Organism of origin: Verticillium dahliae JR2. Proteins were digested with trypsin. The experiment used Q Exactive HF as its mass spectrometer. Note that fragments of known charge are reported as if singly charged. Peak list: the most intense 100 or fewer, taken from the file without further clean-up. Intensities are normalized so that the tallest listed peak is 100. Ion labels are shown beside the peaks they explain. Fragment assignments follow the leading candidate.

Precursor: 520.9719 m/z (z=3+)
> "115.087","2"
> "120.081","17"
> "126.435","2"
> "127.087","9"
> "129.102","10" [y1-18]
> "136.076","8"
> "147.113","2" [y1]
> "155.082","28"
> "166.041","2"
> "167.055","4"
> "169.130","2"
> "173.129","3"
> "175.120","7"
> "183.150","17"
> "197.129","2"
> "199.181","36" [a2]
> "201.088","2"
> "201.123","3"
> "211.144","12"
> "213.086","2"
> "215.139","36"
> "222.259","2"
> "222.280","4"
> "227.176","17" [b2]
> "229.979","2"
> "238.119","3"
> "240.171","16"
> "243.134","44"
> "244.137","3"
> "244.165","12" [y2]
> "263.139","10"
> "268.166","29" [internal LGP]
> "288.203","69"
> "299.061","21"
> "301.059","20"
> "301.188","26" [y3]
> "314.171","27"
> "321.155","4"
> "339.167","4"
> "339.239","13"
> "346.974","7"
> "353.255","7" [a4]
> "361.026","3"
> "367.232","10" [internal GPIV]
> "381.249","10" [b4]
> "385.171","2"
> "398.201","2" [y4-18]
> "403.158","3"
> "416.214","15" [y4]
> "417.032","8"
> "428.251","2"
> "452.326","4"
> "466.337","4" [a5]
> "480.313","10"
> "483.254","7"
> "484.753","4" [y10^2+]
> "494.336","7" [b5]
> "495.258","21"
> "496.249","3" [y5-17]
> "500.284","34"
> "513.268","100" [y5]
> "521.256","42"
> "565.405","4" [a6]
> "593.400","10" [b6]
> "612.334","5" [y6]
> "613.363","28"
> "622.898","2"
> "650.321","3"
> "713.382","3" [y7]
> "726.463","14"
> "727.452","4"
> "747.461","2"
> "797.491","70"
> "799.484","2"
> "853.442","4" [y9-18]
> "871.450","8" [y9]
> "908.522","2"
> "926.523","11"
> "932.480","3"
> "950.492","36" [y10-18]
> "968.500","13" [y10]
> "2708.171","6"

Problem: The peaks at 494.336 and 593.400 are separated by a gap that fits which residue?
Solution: Peak-to-peak difference 99.064; matches valine (V), residue mass 99.068.

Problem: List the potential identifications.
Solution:
#1 LLGPIVPGTTVPN[Deamidated]GPK, 99%

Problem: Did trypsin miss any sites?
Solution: There are none.

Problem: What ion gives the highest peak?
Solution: It is y5 at m/z 513.268: the last 5 residues (PNGPK), charge 1+.

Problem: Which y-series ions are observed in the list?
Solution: y1, y2, y3, y4, y5, y6, y7, y9 and y10.